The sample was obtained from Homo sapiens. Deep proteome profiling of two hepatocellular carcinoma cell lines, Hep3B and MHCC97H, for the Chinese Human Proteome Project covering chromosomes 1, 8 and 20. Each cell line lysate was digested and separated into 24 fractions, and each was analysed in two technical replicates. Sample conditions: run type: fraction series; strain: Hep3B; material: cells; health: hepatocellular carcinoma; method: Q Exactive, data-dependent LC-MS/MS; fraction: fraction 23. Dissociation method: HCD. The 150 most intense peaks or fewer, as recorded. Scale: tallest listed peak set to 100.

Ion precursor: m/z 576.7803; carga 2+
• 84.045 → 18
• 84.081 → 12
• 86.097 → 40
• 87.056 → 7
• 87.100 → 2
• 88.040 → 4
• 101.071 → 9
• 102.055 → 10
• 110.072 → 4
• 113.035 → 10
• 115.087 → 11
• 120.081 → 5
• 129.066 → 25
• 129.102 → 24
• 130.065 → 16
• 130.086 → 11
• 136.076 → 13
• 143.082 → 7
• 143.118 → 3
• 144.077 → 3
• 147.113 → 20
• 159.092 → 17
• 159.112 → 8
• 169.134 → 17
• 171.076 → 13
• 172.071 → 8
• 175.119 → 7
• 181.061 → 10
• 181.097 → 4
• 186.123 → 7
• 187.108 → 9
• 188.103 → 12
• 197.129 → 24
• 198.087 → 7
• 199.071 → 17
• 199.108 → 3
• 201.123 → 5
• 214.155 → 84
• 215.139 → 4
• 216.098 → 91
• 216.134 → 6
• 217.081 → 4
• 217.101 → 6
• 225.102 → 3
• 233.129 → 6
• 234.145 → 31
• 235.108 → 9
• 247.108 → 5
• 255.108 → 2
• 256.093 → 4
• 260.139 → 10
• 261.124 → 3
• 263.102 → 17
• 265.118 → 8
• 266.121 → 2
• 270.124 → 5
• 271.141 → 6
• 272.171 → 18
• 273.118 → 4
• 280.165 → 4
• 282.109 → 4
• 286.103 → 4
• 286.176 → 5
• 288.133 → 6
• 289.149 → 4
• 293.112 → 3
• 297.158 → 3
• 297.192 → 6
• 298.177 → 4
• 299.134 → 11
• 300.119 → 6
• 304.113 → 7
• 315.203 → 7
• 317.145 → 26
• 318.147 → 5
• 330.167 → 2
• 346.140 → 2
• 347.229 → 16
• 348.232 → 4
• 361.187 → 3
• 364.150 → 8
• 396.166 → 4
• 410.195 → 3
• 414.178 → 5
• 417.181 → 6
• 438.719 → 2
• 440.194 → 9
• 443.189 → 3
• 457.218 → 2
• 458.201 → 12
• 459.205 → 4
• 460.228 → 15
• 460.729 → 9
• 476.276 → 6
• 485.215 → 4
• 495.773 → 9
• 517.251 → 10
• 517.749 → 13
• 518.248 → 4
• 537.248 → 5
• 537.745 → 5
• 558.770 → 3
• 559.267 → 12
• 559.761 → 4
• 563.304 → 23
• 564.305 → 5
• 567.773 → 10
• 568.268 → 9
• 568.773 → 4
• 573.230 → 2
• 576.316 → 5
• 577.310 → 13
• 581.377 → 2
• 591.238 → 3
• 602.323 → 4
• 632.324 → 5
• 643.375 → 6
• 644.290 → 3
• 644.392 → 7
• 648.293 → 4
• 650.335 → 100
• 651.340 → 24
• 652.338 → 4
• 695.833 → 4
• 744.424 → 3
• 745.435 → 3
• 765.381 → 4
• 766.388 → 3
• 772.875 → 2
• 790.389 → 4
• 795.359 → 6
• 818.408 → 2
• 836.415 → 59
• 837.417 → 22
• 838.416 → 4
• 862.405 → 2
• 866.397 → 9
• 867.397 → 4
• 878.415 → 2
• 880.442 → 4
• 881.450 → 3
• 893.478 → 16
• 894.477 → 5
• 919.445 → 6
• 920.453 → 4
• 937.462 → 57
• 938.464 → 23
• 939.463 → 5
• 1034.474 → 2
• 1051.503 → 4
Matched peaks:
650.335,y6
216.098,b2
836.415,y7
937.462,y8
86.097,imm L/I
234.145,y2
317.145,b3
129.102,y1-H2O
651.340,y6 iso1
938.464,y8 iso1
563.304,y5
837.417,y7 iso1
147.113,y1
84.045,imm E-H2O
159.092,imm W
199.071,b2-NH3
347.229,y3
460.228,y8-H2O^2
517.749,y9-H2O^2 iso1
188.103,a2
84.081,imm K-NH3
299.134,b3-H2O
130.086,y1-NH3
517.251,y9-H2O^2
102.055,imm E
260.139,TW-CO internal
567.773,p-H2O^2
460.729,y8-H2O^2 iso1
568.268,p-NH3^2
304.113,SSE internal
87.056,imm N
198.087,b2-H2O
288.133,TW internal
476.276,y4
216.134,y2-H2O
919.445,y8-H2O
217.101,b2 iso1
300.119,b3-NH3
939.463,y8 iso2
318.147,b3 iso1
270.124,TW-H2O internal
632.324,y6-H2O
564.305,y5 iso1
201.123,LS internal
485.215,b4-H2O
568.773,p-NH3^2 iso1
518.248,y9-H2O^2 iso2
1051.503,y9
217.081,SE internal
652.338,y6 iso2
286.103,SSE-H2O internal
348.232,y3 iso1
838.416,y7 iso2
920.453,y8-H2O iso1
289.149,a3
410.195,y7-NH3^2
1034.474,y9-NH3
330.167,SEL internal
818.408,y7-H2O
87.100,imm L/I iso1
573.230,b5-NH3
Likeliest peptide: TNTWSSELSK
Probability: 0.99
Could also be: none
Elemental formula: C49H77N13O19
Theoretical neutral mass: 1151.5459 Da
From protein: UDP-glucose 6-dehydrogenase (UGDH, O60701)
Precursor neutral mass: 1151.546 Da
Looks chimeric with: SVVAFTADGER [z=2] - y1 175.119, b2 187.108, b3 286.176, y6 648.293, y7 795.359, y8 866.397